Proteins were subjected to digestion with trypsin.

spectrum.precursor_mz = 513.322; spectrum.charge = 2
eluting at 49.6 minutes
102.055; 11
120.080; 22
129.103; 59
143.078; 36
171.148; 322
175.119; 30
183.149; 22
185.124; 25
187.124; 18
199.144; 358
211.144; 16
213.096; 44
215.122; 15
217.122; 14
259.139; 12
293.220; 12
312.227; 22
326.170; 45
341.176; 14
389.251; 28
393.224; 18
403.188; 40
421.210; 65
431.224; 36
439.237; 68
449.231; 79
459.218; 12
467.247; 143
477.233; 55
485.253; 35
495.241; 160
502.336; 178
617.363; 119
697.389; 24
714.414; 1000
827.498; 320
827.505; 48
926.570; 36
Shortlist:
1. VVLPDILTR	99%
Matched intensity: 71%
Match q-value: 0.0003
Measured neutral mass: 1024.629 Da
Peak annotations:
171.148 a2
175.119 y1
183.149 LP-28 internal
199.144 b2
211.144 LP internal
259.139 y2-17
312.227 b3
326.170 LPD internal
389.251 y3
502.336 y4
617.363 y5
697.389 y6-17
714.414 y6
827.498 y7
926.570 y8